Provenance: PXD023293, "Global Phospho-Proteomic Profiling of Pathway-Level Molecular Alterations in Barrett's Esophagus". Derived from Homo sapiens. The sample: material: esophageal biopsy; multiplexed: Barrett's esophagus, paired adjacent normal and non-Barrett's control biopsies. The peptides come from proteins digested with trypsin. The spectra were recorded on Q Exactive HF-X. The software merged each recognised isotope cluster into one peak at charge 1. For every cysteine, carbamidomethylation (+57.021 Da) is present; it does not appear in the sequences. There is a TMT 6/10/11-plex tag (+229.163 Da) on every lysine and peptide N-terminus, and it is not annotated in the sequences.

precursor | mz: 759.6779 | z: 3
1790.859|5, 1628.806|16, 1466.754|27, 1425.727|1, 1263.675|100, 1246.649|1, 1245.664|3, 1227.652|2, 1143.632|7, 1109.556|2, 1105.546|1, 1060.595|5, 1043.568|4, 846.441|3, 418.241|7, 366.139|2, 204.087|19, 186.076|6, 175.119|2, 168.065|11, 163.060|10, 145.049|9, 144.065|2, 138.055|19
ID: AIN[+1216.4229]DTAAR
Match confidence: 0.90
PTMs: an N-glycan of composition HexNAc2Hex5 on N3
Elemental formula: C87[13C]4H154N15[15N]O50
Calculated mass: 2276.0104 Da
Precursor error: +0.6 ppm
Explained intensity: 84%
Bond coverage: 2 of 7
Species: Homo sapiens
Precursor neutral mass: 2276.012 Da
Stretches of unproven order: A1-D4, T5-A7
Peak assignments:
138.055 HexNAc fragment
144.065 HexNAc fragment
168.065 HexNAc-2H2O
175.119 y1
186.076 HexNAc-H2O
204.087 HexNAc
366.139 HexHexNAc
418.241 y4
1060.595 Y0
1263.675 Y1
1466.754 Y2
1628.806 Y3
1790.859 Y4